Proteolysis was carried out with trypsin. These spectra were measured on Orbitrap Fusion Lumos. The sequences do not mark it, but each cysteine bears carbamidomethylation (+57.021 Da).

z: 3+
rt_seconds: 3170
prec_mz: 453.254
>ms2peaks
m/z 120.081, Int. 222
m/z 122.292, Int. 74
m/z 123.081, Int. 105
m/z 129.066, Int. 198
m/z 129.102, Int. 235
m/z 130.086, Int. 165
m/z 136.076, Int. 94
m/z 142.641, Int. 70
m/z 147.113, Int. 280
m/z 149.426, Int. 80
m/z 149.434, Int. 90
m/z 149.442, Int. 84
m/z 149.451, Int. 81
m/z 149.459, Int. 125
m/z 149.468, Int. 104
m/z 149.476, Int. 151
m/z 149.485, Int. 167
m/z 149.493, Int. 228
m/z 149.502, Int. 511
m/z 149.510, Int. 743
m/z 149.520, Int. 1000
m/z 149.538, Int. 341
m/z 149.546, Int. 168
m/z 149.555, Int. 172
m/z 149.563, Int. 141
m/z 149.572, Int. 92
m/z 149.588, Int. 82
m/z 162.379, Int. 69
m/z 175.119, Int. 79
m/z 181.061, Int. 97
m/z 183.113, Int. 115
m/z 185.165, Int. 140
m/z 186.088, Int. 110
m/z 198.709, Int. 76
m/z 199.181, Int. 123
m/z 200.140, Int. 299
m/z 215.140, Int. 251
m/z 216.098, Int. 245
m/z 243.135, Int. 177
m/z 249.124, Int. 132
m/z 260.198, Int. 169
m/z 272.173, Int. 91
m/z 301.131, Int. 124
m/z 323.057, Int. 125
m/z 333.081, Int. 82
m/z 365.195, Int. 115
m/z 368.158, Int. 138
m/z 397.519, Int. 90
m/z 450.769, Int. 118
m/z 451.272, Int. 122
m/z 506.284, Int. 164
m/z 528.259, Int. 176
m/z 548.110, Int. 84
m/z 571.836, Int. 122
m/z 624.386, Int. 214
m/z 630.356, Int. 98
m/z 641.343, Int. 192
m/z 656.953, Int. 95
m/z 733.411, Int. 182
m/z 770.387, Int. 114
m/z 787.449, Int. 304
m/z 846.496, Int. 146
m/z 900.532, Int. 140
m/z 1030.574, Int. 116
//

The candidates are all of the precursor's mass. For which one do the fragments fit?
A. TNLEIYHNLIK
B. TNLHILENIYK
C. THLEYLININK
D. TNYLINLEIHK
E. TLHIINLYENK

Selected: A, TNLEIYHNLIK.

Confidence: 0.99
Peak assignments:
129.102 y1-H2O
130.086 y1-NH3
136.076 imm Y
147.113 y1
216.098 b2
260.198 y2
450.769 y7²⁺
451.272 y7²⁺ iso1
506.284 y8-H2O²⁺
571.836 y9²⁺
624.386 y5
787.449 y6
900.532 y7